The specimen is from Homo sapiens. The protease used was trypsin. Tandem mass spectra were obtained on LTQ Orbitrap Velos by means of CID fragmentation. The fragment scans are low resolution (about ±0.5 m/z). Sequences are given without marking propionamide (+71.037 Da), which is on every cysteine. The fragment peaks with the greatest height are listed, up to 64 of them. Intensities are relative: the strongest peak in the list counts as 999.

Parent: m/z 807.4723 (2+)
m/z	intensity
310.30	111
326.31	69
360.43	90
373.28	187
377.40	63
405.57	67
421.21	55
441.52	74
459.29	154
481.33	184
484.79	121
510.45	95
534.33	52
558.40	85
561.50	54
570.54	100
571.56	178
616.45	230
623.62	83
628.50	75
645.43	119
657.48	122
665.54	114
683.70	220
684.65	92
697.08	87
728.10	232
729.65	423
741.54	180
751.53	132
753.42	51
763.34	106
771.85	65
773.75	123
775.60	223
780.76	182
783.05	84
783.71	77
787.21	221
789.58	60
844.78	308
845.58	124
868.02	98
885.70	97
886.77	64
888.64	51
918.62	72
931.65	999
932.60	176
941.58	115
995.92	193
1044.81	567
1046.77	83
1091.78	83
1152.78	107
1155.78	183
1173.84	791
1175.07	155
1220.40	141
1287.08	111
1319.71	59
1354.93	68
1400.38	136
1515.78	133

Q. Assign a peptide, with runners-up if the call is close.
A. LTLLEISDLNELLK [confident]

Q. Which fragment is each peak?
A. 931.65 y8; 1173.84 y10; 1044.81 y9; 729.65 y6; 844.78 y7; 616.45 y5; 683.70 b6; 373.28 y3; 1155.78 y10-H2O; 932.60 y8 isotope; 845.58 y7 isotope; 665.54 b6-H2O; 310.30 b3-H2O; 1287.08 y11; 570.54 b5; 885.70 b8; 684.65 b6 isotope; 441.52 b4; 1354.93 b12; 886.77 b8 isotope

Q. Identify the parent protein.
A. Large ribosomal subunit protein bL12m (MRPL12, P52815), residues 74 to 87.

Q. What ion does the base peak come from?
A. The signal at m/z 931.65 is annotated y8: the last 8 residues (SDLNELLK), charge 1+.